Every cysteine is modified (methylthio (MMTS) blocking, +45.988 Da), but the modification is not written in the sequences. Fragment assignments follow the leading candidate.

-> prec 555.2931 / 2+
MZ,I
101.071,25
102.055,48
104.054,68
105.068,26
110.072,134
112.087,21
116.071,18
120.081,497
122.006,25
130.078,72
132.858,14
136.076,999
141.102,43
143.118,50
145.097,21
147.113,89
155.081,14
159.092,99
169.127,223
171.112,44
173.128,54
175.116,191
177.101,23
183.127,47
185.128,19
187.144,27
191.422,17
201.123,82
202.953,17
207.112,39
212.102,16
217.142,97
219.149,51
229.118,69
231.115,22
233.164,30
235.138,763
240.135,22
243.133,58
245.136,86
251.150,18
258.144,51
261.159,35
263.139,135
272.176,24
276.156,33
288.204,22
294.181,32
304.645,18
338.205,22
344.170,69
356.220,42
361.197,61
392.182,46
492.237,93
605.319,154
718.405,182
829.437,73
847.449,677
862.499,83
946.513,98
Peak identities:
102.055  imm. E
104.054  imm. M
112.087  imm. R-NH3
136.076  imm. Y
159.092  imm. W
175.116  y1
201.123  internal VE-CO
229.118  internal VE
243.133  internal EL
263.139  b2
338.205  internal ELL-H2O
344.170  y2-NH3
356.220  internal ELL
361.197  y2
392.182  b3
492.237  y3
605.319  y4
718.405  y5
829.437  y6-H2O
847.449  y6
946.513  y7
What it could be:
1) YVELLMWR (0.99)
Formula: C53H80N12O12S | Matched intensity: 53% | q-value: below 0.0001 | From protein: Aldo-keto reductase family 1 member D1 (AKR1D1, A0A8V0YLK1) | Order not shown by the fragments: none

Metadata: Biological source: Gallus gallus. Sample conditions: strain: specific-pathogen-free White Leghorn; material: spleen; time: 4 days post-infection. Enzyme: trypsin. Measurements were performed with Q Exactive as the instrument.